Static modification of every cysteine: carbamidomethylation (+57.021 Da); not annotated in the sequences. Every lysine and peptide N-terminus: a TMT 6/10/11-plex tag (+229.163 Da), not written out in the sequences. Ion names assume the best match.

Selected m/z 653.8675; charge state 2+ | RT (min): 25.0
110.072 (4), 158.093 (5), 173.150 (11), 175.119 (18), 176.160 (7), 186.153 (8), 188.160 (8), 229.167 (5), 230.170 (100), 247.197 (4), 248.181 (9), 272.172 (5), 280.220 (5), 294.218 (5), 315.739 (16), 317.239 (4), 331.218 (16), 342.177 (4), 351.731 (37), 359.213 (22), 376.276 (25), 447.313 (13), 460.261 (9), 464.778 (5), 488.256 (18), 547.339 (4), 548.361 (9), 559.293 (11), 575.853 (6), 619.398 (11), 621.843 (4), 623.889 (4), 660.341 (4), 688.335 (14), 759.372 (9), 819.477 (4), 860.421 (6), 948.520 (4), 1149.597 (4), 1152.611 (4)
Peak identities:
ion	m/z
y1	376.276
y2	447.313
y3	548.361
y4	619.398
y6	819.477
y7	948.520
b1	359.213
b2	488.256
b3	559.293
b4	688.335
b5	759.372
b6	860.421
a1	331.218
a2	460.261
a4	660.341
cleaved tag	230.170
Interpretation: EEAEATAK (confidence 0.99)
Formula: C50[13C]8H97N11[15N]2O20; Precursor error: +1.7 ppm; Bond coverage: 7 of 7; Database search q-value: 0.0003; Species: Emiliania huxleyi; Neutral mass: 1305.720 Da; Order not shown by the fragments: none

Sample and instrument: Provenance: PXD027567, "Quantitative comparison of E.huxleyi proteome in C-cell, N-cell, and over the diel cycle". The sample comes from Emiliania huxleyi. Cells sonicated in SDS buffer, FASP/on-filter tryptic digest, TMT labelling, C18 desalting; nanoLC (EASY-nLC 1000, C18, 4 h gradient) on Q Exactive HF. Digested with trypsin. For these measurements the instrument was Q Exactive HF and fragmentation was done by HCD.